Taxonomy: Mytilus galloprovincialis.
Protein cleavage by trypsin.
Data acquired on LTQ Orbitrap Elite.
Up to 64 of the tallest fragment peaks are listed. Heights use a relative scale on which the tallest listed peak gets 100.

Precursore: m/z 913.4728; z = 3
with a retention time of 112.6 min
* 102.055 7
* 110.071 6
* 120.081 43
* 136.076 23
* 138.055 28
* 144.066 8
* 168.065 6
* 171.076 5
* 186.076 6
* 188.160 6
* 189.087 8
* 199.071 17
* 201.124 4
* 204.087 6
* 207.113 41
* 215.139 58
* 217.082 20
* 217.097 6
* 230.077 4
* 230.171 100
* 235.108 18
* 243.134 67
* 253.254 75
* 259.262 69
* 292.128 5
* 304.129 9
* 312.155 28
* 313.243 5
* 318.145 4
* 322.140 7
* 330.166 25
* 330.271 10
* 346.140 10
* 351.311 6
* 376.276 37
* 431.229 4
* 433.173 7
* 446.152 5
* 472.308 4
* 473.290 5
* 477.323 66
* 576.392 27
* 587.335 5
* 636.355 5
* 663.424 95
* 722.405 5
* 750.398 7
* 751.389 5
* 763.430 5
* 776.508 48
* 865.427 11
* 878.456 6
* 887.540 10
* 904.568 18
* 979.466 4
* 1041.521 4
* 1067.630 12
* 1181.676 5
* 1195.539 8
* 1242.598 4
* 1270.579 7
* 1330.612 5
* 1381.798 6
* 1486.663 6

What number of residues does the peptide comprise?
The peptide is 19 residues long.

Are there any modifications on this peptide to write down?
Yes. Reportable: a TMT 6/10/11-plex tag on K11 and a TMT 6/10/11-plex tag on K19.

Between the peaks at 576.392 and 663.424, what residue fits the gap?
Measured gap 87.032 versus residue mass 87.032: a match to serine (S).

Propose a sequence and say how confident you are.
  IESFSENDYDK(+229.16)NYQISVTK(+229.16) (high)

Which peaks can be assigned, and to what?
376.28: y1 +K(+229.16)
477.32: y2 +T
576.39: y3 +V
663.42: y4 +S
776.51: y5 +I
904.57: y6 +Q
1067.63: y7 +Y
1181.68: y8 +N
243.13: b2 +IE
330.17: b3 +S
887.54: y6-NH3
312.16: b3-H2O
215.14: a2
189.09: int(ES-CO)
199.07: int(ES-H2O)
201.12: int(IS)
207.11: int(SF-CO)
217.08: int(ES)
217.10: int(SF-H2O)
230.08: int(ND)
235.11: int(SF)
292.13: int(YQ)
304.13: int(SFS-H2O)
322.14: int(SFS)
446.15: int(SEND)
472.31: int(K(+229.16)N)
473.29: int(DK(+229.16))
587.34: int(DK(+229.16)N)
636.36: int(YDK(+229.16))
750.40: int(YDK(+229.16)N)
763.43: int(K(+229.16)NYQ)
102.06: immonium E
120.08: immonium F
136.08: immonium Y
230.17: tag ion